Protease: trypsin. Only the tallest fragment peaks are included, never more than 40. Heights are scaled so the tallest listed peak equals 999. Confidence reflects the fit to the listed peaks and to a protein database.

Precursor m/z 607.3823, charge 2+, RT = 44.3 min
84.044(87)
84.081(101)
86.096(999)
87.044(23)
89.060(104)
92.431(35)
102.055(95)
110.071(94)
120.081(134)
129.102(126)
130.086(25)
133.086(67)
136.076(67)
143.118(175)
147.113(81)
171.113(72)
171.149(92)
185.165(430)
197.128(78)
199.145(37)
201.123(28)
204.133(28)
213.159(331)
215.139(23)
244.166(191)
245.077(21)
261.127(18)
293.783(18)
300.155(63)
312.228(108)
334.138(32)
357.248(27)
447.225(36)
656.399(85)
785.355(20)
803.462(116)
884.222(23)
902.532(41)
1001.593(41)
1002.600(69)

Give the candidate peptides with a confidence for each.
VIVVFGEILPK
Probability: 99%

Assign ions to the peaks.
86.096 -> imm(L/I), 185.165 -> a2, 213.159 -> b2, 244.166 -> y2, 120.081 -> imm(F), 129.102 -> y1-H2O, 803.462 -> y7, 312.228 -> b3, 84.081 -> imm(K-NH3), 102.055 -> imm(E), 171.149 -> internal-VV-CO, 84.044 -> imm(E-H2O), 656.399 -> y6, 147.113 -> y1, 300.155 -> internal-GEI, 902.532 -> y8, 1001.593 -> y9, 199.145 -> internal-VV, 447.225 -> internal-FGEI, 334.138 -> internal-FGE, 357.248 -> y3, 130.086 -> y1-NH3

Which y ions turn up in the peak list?
y1, y2, y3, y6, y7, y8 and y9.